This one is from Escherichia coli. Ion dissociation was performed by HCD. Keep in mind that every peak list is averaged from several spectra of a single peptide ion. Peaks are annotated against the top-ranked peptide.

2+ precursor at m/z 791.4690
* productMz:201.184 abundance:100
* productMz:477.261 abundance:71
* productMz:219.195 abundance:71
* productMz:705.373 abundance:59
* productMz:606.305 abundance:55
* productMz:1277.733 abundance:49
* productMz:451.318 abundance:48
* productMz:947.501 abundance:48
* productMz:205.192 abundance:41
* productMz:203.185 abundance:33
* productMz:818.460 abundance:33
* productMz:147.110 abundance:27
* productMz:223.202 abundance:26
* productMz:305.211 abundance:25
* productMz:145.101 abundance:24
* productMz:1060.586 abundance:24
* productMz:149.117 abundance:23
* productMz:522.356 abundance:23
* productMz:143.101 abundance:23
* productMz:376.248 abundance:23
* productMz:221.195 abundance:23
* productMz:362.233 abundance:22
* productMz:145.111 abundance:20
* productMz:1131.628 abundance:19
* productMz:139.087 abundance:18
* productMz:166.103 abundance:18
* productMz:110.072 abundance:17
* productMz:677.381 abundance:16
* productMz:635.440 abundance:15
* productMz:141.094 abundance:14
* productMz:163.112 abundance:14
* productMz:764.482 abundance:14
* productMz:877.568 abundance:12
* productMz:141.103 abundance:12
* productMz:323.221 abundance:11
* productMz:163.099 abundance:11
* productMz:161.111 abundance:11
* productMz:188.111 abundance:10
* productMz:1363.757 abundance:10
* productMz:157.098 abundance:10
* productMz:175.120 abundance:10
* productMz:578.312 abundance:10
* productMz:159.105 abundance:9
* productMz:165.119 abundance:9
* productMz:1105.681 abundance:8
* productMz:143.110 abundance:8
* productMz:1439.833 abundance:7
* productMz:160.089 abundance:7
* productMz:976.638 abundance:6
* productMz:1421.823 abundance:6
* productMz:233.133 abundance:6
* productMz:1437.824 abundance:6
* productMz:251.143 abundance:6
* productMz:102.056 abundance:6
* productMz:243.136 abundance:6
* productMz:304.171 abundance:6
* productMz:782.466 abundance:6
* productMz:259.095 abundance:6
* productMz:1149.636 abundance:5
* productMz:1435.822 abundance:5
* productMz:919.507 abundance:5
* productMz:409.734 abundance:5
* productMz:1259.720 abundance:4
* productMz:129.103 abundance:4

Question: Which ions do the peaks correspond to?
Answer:
y1+ +K[iTRAQ8plex]	451.318
y2+ +A	522.356
y3+ +L	635.440
y4+ +E	764.482
y5+ +I	877.568
y6+ +V	976.638
y7+ +E	1105.681
b1+ +[iTRAQ8plex]-G	362.233
b2+ +D	477.261
b3+ +E	606.305
b4+ +V	705.373
b5+ +I	818.460
b6+ +E	947.501
b7+ +L	1060.586
b8+ +A	1131.628
a3+	578.312
a4+	677.381
a6+	919.507
precursor-H2O++	782.466
imm. E	102.056
cleaved tag	305.211

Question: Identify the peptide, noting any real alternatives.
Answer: [iTRAQ8plex]-GDEVIELAK[iTRAQ8plex] (confident)

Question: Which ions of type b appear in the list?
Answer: b1, b2, b3, b4, b5, b6, b7 and b8.

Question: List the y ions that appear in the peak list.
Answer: y1, y2, y3, y4, y5, y6 and y7.

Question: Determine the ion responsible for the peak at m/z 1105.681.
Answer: The annotation at m/z 1105.681 is y7+, which stands for the last 7 residues (EVIELAK), charge 1+.